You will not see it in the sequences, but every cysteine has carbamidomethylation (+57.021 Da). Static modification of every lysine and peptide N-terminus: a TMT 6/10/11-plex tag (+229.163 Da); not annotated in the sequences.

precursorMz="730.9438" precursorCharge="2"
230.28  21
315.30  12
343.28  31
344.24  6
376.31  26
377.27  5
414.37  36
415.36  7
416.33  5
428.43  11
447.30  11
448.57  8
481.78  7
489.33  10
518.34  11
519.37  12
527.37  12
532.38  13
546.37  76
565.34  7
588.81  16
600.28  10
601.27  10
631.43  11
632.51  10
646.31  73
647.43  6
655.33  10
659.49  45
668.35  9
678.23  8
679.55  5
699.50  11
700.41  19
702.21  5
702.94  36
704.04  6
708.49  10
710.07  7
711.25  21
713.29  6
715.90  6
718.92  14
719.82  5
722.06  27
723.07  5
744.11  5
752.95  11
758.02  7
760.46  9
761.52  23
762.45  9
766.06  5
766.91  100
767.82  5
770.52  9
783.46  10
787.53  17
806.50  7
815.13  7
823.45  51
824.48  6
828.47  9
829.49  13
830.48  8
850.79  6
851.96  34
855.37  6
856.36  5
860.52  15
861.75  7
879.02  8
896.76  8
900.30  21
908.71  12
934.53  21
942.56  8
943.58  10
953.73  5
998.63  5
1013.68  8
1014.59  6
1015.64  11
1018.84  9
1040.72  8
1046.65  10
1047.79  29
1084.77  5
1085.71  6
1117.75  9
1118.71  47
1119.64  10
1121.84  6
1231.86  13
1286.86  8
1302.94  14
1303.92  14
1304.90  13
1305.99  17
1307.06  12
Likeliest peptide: IAIQQLGSVFR
Confidence: 0.99
Modified residues: only the fixed ones
Calculated mass: 1459.8714 Da
Protein match: Calmodulin A (PAPYR_734, A0ABQ8UX78)
Protein positions: 61-71
Order not shown by the fragments: V9-F10
Explained peaks:
565.34	y(5)
806.50	y(7)
934.53	y(8)
1047.79	y(9)
1118.71	y(10)
343.28	b(1)
414.37	b(2)
527.37	b(3)
783.46	b(5)
896.76	b(6)
953.73	b(7)
1040.72	b(8)
1286.86	b(10)
1121.84	b(9)-H2O
315.30	a(1)
722.06	p-H2O^2+
415.36	b(2) iso1
1119.64	y(10) iso1

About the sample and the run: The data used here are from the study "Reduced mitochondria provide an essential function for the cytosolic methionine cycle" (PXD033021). Taxonomy: Paratrimastix pyriformis. Recorded for this sample: material: cells; tmt channels: differential centrifugation subcellular fractions (LOPIT). Digestion was done with trypsin. Mass spectrometer Orbitrap Fusion, fragmentation CID. Low-resolution MS/MS; allow 0.5 m/z on fragment masses.